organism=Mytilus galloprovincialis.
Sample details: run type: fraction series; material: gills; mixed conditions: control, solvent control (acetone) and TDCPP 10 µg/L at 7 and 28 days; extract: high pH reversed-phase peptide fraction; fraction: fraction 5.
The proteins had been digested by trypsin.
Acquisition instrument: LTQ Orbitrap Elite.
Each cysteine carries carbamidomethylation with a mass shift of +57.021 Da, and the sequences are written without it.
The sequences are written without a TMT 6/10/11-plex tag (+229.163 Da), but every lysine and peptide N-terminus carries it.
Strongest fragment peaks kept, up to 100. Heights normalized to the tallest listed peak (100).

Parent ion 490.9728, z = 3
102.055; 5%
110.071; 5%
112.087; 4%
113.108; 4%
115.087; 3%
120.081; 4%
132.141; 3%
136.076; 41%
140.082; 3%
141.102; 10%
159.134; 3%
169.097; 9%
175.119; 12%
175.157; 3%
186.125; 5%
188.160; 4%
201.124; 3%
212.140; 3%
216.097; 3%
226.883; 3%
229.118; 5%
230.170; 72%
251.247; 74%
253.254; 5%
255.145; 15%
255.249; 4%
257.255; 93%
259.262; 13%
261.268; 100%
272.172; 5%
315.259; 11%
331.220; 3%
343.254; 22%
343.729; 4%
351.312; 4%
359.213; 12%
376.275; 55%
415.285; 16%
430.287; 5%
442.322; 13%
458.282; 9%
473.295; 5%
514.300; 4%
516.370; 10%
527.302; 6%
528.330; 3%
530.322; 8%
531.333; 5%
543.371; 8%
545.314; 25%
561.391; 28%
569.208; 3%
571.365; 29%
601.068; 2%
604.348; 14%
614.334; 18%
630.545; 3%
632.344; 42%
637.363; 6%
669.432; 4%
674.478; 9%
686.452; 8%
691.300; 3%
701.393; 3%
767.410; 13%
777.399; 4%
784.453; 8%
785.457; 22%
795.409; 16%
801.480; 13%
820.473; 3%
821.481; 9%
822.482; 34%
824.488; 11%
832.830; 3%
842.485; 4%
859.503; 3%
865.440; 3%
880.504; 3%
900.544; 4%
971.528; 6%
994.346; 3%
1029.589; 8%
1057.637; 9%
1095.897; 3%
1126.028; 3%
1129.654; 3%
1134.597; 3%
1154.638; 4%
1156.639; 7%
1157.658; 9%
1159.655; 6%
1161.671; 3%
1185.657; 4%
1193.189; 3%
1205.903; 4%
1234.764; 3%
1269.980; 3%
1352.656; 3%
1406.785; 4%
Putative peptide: LVEVN(deam)GKPR (prob. 0.99)
Share of listed intensity explained: 23%; Bonds covered: 8 of 8; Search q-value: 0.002; Source protein: Nicotinate phosphoribosyltransferase (MGAL_10B028760, A0A8B6D3L1)
Interpreted peaks: Imm-E at 102.06; Imm-R-NH3 at 112.09; y1 at 175.12; whole tag at 230.17; y2-NH3 at 255.15; y2 at 272.17; a1 at 315.26; b1 at 343.25; y4(2+) at 343.73; b2 at 442.32; a3 at 543.37; b3 at 571.37; y4 at 686.45; y5-NH3 at 784.45; b5 at 785.46; y5 at 801.48; b6 at 842.49; y6 at 900.54; y7 at 1029.59